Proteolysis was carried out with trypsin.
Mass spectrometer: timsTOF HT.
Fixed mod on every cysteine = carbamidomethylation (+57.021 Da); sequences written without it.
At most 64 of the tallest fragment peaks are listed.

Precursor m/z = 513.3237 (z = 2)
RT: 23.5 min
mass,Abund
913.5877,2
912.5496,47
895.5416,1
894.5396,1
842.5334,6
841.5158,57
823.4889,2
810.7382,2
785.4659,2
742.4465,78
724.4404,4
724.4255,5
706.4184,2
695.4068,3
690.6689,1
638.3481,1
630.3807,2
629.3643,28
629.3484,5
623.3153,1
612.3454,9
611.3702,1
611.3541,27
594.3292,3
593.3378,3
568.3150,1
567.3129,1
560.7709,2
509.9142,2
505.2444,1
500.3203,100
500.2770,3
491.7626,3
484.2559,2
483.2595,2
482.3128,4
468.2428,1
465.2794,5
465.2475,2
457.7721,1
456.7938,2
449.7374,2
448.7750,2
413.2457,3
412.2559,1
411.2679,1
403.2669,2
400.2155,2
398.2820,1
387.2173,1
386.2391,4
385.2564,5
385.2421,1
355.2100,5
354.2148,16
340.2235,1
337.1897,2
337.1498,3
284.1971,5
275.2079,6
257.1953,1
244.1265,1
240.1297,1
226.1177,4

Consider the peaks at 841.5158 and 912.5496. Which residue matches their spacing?
The interval measures 71.0338 and matches alanine (A), residue mass 71.0371.

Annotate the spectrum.
226.1177 -> int PQ, 257.1953 -> y2-H2O, 275.2079 -> y2, 284.1971 -> b3, 354.2148 -> int PQK, 385.2564 -> y3-H2O, 386.2391 -> y3-NH3, 403.2669 -> y3, 412.2559 -> y7-H2O++, 468.2428 -> int LEPQ, 482.3128 -> y4-H2O, 483.2595 -> int EPQK, 500.3203 -> y4, 611.3541 -> y5-H2O, 629.3643 -> y5, 724.4404 -> y6-H2O, 742.4465 -> y6, 841.5158 -> y7, 894.5396 -> y8-H2O, 895.5416 -> y8-H2O isotope, 912.5496 -> y8

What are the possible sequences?
LAVLEPQKK - 0.99